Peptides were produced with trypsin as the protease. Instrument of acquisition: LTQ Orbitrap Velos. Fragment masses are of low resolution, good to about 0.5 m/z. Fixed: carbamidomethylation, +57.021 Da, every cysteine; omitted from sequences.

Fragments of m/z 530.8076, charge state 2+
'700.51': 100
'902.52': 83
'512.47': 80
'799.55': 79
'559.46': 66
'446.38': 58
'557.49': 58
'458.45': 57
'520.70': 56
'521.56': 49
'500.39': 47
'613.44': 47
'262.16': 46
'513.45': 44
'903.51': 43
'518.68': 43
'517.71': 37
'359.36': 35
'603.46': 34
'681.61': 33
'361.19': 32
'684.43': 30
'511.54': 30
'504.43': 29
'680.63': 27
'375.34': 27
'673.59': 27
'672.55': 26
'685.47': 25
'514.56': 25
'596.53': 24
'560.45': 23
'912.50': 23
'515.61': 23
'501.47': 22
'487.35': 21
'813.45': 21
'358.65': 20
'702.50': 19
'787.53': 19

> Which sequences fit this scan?
FNVE[Methyl]VVAIR
Posterior probability: 0.90

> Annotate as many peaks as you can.
  262.16 b_2
  359.36 y_3
  361.19 b_3
  458.45 y_4
  487.35 b_4-NH3
  504.43 b_4
  557.49 y_5
  603.46 b_5
  684.43 b_6-H2O
  700.51 y_6
  702.50 b_6
  799.55 y_7

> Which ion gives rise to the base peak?
The ion at m/z 700.51 is y_6, corresponding to the last 6 residues (EVVAIR), charge 1+.